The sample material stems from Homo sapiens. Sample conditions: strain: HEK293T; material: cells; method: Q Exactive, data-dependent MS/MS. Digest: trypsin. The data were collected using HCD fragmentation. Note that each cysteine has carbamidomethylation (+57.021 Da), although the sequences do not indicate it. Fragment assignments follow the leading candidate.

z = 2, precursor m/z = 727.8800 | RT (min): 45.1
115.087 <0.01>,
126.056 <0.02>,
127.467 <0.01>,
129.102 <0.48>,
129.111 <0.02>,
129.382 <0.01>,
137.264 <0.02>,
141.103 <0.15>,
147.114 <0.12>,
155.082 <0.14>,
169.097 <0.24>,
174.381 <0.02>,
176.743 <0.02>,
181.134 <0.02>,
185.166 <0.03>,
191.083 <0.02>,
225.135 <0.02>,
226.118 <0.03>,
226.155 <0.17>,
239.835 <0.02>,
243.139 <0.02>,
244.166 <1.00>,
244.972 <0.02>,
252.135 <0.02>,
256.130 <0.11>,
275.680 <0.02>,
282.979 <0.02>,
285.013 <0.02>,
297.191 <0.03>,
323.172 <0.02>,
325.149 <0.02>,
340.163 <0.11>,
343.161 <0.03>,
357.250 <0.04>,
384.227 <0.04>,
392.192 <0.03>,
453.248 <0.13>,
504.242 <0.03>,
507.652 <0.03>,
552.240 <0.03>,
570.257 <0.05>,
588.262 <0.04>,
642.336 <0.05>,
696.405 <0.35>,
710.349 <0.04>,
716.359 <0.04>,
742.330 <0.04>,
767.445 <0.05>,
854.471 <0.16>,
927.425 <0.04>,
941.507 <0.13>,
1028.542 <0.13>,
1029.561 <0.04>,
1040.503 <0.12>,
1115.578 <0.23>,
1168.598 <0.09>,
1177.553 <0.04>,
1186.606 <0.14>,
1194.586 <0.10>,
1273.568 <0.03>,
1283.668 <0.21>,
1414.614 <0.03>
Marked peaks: y(1) 147.11 | y(2) 244.17 | y(3) 357.25 | y(6) 696.41 | y(7) 767.45 | y(7)(2+) 384.23 | y(8) 854.47 | y(9) 941.51 | y(10) 1028.54 | y(11) 1115.58 | y(12) 1186.61 | y(13) 1283.67 | y(13)(2+) 642.34 | y(1)-H2O 129.10 | y(2)-H2O 226.16 | y(12)-H2O 1168.60 | b(2)-NH3 252.14 | b(3)-NH3 323.17 | b(8)-NH3 742.33 | b(12)-NH3 1194.59 | int. PA-CO 141.10 | int. PA 169.10 | int. PQ 226.12 | int. PAS 256.13 | int. PQN 340.16 | int. PASS 343.16 | int. PQNI 453.25
Call: (+43.01)-KPASSSSAPQNIPK
Confidence in the match: highly likely
Formula: C61H103N19O22; Theoretical neutral mass: 1453.7525 Da; Order taken from the database: P9-N11